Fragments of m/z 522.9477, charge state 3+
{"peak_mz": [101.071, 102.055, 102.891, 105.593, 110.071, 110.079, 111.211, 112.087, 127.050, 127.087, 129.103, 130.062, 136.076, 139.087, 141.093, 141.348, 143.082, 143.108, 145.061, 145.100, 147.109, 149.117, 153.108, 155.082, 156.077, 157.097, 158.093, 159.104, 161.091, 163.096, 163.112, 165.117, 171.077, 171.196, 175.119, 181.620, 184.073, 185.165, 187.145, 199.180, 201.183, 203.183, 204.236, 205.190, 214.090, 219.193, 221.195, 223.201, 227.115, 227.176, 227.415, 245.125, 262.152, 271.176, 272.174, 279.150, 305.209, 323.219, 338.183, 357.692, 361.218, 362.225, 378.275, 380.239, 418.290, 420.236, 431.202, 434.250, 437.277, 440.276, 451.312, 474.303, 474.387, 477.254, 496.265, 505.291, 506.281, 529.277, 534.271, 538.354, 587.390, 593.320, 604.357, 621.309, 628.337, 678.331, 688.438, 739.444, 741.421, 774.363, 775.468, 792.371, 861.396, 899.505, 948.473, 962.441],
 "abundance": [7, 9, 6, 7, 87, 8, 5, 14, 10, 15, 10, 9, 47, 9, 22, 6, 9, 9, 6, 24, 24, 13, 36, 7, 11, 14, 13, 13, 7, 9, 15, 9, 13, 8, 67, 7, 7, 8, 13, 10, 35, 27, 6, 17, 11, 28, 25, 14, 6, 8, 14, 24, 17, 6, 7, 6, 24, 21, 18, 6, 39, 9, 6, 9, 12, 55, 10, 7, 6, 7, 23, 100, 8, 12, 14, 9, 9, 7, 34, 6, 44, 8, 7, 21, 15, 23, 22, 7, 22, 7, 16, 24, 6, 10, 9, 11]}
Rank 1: (itraq8)-DGGSGNSTIIVSR
Chance of being right: 99%
Elemental formula: C57[13C]7H111N20[15N]O24
Calculated monoisotopic mass: 1565.8316 Da
Explained intensity: 35%
Source protein: HECT-type E3 ubiquitin transferase (HUWE1, A0A452FFI7)
Protein positions: 2329-2341
Taxon: Capra hircus
Observed mass: 1565.821 Da
Order not fixed by the main ion series: G3-S4
Identified fragments:
ion	m/z
imm(R-NH3)	112.087
y1-NH3	158.093
y1	175.119
y2-NH3	245.125
y2	262.152
tag ion	305.209
y3	361.218
b1	420.236
y4	474.303
b2	477.254
a3	506.281
y5	587.390
a4	593.320
b4	621.309
b5	678.331
y6	688.438
b6-H2O	774.363
y7	775.468
b6	792.371
b7-H2O	861.396
b8-H2O	962.441

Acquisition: The material is from Capra hircus. The sample: strain: Anhui white goat; material: ovary; itraq mix: prepubertal and pubertal ovaries. Digested with trypsin. The instrument used was Q Exactive HF.